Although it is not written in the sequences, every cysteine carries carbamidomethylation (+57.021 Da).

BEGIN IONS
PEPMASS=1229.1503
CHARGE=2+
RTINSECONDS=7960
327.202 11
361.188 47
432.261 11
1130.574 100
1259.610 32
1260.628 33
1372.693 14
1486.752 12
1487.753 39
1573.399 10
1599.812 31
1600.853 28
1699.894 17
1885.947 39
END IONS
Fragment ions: 1130.574: y10 | 1259.610: y11 | 1372.693: y12 | 1486.752: y13 | 1599.812: y14 | 361.188: b3 | 327.202: internal NVI
Matches:
#1 VFNVIGEVLNLEPGETIEVTER | 0.90
Modifications: none
Mass error: +2.5 ppm
Share of listed intensity explained: 58%
Bonds covered: 6 of 21
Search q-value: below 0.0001
Order not fixed by the main ion series: V1-N3, V4-V8, P13-R22

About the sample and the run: The sample is from Microbacterium sp. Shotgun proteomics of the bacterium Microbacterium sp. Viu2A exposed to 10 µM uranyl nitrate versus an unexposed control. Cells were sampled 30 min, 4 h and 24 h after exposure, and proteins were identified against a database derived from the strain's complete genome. Sample conditions: strain: Viu2A. The digest was prepared with trypsin. MS used: Q Exactive HF.